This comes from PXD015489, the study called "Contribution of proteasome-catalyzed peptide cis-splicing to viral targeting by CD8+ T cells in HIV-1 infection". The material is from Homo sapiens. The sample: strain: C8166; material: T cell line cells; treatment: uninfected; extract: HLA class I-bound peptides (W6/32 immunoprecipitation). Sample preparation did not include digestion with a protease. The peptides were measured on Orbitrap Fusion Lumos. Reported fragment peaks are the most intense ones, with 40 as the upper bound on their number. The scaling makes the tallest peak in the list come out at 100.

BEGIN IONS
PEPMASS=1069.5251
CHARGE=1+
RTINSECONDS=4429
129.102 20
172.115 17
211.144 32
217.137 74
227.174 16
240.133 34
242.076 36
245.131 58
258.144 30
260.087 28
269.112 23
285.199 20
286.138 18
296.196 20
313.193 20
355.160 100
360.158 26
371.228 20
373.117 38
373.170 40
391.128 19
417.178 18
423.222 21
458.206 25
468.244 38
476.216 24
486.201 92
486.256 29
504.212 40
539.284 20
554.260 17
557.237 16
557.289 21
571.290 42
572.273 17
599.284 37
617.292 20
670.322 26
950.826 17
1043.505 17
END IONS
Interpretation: MIDGSILASY [firm]
Formula: C47H76N10O16S; Monoisotopic mass: 1068.5161 Da; Precursor mass error: +1.6 ppm; Backbone bonds with an ion: 6 of 9; Order not shown by the fragments: M1-I2, L7-A8, S9-Y10
Fragment ions:
m/z 217.137: a2
m/z 240.133: int GSI-H2O
m/z 242.076: int DGS-H2O
m/z 245.131: b2
m/z 258.144: int GSI
m/z 260.087: int DGS
m/z 269.112: y2
m/z 286.138: int IDG
m/z 360.158: b3
m/z 371.228: int GSIL
m/z 373.170: int IDGS
m/z 417.178: b4
m/z 476.216: a5
m/z 486.201: b5-H2O
m/z 504.212: b5
m/z 599.284: b6-H2O
m/z 617.292: b6